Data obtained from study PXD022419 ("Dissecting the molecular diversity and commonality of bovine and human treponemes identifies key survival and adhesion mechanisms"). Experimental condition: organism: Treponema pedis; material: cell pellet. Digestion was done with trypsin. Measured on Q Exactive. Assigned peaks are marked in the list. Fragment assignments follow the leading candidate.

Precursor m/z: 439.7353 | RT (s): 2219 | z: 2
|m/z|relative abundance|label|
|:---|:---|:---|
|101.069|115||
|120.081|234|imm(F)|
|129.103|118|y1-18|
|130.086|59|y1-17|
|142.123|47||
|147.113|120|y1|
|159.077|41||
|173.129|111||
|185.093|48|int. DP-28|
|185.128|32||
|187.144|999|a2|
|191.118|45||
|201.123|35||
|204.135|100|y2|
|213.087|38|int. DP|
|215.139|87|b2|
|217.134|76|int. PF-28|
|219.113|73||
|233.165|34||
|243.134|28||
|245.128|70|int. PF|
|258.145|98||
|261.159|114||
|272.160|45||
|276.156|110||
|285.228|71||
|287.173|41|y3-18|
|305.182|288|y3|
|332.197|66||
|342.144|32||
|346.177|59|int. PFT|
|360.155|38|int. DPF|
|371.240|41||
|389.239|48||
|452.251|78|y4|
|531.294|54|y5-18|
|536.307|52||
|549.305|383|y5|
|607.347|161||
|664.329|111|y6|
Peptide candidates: {"TLDPFTGK": 0.99}
Calculated monoisotopic mass: 877.4545 Da
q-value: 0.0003
Source protein: Trans-2-enoyl-CoA reductase [NADH] (fabV, S5ZPF0)
Observed mass: 877.456 Da
Residues the ladder does not order: T1-L2
Further peaks fit a co-eluting peptide: ASIAFIEK [z=2] - 159.077 [b2] | 272.160 [b3] | 276.156 [y2] | 389.239 [y3] | 536.307 [y4] | 607.347 [y5]